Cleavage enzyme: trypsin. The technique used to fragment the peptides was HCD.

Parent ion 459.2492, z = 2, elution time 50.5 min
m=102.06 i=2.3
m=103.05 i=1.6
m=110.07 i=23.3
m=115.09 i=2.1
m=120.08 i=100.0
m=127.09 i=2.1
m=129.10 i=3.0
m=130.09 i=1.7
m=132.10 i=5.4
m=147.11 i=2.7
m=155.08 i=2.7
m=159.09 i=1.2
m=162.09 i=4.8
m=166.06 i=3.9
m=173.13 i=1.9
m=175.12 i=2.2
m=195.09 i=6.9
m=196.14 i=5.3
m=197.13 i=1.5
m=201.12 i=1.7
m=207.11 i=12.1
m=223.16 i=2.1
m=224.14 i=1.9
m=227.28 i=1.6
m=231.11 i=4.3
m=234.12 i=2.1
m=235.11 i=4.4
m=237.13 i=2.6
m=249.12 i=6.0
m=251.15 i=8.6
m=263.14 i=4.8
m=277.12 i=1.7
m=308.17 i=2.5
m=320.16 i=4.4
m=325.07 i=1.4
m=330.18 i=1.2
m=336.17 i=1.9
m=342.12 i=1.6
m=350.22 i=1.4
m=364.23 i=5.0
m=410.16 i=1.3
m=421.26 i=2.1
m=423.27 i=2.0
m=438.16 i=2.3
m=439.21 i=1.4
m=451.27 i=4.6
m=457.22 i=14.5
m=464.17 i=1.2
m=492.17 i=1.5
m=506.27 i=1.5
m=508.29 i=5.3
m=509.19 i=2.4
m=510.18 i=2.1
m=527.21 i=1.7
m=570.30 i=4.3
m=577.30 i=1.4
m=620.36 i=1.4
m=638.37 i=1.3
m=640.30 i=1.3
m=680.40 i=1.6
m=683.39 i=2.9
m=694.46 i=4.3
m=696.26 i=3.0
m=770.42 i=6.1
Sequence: FSIIHGPF
Conf.: near certain
Modifications: none | Calculated monoisotopic mass: 916.4807 Da | Precursor mass error: +3.4 ppm | Bonds covered: 6 of 7 | Precursor neutral mass: 916.484 Da | Termini: one end was not made by the enzyme
Explained peaks: 110.07 (immonium H), 120.08 (immonium F), 127.09 (internal GP-CO), 155.08 (internal GP), 173.13 (internal SI-CO), 195.09 (internal HG), 201.12 (internal SI), 207.11 (a2), 223.16 (internal IH-CO), 235.11 (b2), 251.15 (internal IH), 263.14 (y2), 308.17 (internal IHG), 320.16 (y3), 330.18 (b3-H2O), 364.23 (internal IIH), 421.26 (internal IIHG), 439.21 (y4-H2O), 451.27 (internal SIIH), 457.22 (y4), 570.30 (y5), 683.39 (y6), 770.42 (y7)